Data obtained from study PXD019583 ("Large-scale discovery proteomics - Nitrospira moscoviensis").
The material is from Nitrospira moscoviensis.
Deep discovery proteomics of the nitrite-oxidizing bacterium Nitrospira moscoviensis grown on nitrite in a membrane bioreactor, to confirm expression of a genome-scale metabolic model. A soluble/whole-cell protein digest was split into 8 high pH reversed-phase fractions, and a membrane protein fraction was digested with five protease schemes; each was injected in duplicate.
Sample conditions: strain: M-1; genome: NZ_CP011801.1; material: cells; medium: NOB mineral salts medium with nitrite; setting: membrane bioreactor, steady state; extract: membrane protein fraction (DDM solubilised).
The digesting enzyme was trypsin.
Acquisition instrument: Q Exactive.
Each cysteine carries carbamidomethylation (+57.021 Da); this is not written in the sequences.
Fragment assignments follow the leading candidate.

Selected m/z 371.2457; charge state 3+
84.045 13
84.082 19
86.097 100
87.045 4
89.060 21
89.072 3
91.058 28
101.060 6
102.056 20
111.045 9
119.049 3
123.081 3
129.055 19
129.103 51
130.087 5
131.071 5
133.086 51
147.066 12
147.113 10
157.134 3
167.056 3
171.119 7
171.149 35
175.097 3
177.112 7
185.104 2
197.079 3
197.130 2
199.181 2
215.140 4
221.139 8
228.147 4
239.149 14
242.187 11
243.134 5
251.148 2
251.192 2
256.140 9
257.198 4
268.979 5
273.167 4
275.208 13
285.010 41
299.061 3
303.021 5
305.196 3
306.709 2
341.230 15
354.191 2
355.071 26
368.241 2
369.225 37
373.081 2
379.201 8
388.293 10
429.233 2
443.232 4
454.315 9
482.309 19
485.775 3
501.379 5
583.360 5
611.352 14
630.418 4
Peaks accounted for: {"147.113": "y1+", "275.208": "y2+", "388.293": "y3+", "501.379": "y4+", "251.192": "y4++", "630.418": "y5+", "185.104": "b1+", "256.140": "b2+", "369.225": "b3+", "482.309": "b4+", "611.352": "b5+", "129.103": "y1-H2O+", "130.087": "y1-NH3+", "257.198": "y2-H2O+", "306.709": "y5-H2O++", "228.147": "a2+", "341.230": "a3+", "454.315": "a4+", "583.360": "a5+", "84.045": "Imm-E-H2O", "84.082": "Imm-K-NH3", "86.097": "Imm-L/I", "102.056": "Imm-E"}
Sequences that fit:
* (fo)-RAILEILKK - 65%
* other - 35%
Observed mass: 1110.715 Da